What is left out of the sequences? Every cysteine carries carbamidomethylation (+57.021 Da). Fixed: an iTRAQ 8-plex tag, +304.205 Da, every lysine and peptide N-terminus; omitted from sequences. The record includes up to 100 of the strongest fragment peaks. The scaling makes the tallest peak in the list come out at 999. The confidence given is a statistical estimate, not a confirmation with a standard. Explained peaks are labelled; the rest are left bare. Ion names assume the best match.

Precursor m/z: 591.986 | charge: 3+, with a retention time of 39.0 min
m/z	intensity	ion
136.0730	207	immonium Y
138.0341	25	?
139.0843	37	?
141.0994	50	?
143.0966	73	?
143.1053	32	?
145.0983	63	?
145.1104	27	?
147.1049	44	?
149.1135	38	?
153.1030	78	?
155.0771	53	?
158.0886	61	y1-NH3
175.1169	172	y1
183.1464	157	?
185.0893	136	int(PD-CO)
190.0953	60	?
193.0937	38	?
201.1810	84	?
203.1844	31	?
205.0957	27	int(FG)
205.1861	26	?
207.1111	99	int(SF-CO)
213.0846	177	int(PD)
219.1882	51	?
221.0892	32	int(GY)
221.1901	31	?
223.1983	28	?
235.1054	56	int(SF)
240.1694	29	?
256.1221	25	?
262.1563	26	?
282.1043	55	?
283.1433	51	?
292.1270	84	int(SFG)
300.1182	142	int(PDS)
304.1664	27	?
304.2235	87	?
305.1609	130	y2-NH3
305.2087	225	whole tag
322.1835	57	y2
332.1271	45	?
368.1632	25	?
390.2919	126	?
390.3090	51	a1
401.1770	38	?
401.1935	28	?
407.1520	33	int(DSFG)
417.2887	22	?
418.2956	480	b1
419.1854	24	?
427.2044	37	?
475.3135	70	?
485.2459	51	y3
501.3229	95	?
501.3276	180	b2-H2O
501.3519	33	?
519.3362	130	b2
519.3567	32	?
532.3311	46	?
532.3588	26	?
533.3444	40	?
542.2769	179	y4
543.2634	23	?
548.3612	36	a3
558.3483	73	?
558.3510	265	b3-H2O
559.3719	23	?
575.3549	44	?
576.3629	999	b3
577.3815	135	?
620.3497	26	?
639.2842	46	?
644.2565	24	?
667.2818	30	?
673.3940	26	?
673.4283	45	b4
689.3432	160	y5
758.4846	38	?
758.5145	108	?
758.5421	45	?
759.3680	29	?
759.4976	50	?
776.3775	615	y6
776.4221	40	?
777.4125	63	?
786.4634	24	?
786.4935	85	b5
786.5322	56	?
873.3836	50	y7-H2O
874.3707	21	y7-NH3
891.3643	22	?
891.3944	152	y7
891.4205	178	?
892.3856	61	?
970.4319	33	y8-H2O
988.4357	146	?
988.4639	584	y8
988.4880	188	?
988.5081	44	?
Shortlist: {"LTGPIPDSFGYFR": 0.99}
Calculated mass: 1772.9404 Da; Share of listed intensity explained: 62%; Bonds covered: 12 of 12; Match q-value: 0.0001; Protein's organism: Arachis hypogaea; Neutral mass: 1772.936 Da

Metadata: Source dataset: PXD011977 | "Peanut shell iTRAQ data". Source organism: Arachis hypogaea. Conditions of this sample: run type: fraction series; material: shell; extract: high-pH reversed-phase peptide fraction; itraq channels: mixed treatment conditions. Digestion enzyme: trypsin. MS/MS acquired on TripleTOF 5600.